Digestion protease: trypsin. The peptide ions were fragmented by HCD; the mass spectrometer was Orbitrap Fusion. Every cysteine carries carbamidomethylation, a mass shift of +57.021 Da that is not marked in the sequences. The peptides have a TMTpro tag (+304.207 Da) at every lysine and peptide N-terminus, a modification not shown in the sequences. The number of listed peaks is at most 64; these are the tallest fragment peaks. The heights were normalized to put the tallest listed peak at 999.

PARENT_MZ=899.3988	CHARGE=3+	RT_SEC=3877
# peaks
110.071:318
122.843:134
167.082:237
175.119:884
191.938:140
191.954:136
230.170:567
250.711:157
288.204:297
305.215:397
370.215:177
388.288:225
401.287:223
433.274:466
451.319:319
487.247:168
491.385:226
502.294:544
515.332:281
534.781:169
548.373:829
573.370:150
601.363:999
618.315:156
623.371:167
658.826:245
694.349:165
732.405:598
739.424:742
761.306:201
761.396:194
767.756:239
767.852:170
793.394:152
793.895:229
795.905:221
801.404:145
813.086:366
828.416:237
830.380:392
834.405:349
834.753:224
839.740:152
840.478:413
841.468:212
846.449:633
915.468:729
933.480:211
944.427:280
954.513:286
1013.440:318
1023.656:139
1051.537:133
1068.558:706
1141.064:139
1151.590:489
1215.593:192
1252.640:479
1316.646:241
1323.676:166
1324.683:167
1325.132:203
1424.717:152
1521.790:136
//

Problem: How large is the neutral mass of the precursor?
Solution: The expression (m/z − 1.00728) × 3 evaluates to 2695.175 Da.

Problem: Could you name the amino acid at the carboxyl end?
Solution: Arginine (R)

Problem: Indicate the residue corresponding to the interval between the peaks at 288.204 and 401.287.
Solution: Gap of 113.083 observed, consistent with residue mass 113.084 for leucine or isoleucine (L/I).

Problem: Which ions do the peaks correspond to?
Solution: y1 (175.119) | y2 (288.204) | y3 (401.287) | y4 (515.332) | y6 (739.424) | y6++ (370.215) | y7 (840.478) | y8 (954.513) | y9 (1068.558) | y9++ (534.781) | y10 (1215.593) | y11 (1316.646) | y11++ (658.826) | y12++ (694.349) | y14++ (793.394) | b1 (433.274) | b4 (830.380) | b5 (944.427) | y9-NH3 (1051.537) | y10-CH4SO (1151.590) | y11-CH4SO (1252.640) | y12-CH4SO (1323.676) | y14-CH4SO (1521.790) | y14-CH4SO++ (761.396) | b2-H3PO4 (502.294) | b3-H3PO4 (601.363) | b4-H3PO4 (732.405) | b5-H3PO4 (846.449) | b6-H3PO4 (1013.440) | immonium H (110.071) | cleaved tag (305.215) | y14++ 13C (793.895) | y12-CH4SO 13C (1324.683)

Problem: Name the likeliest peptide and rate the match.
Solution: QS(+79.97)VMNS(+79.97)PTATM(+15.99)NNTHSNILR 0.95; alternatively QS(+79.97)VMNSPT(+79.97)ATM(+15.99)NNTHSNILR 0.05

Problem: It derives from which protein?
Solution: Glutamate receptor ionotropic, NMDA 2B (Grin2b, Q01097), residues 881 to 900.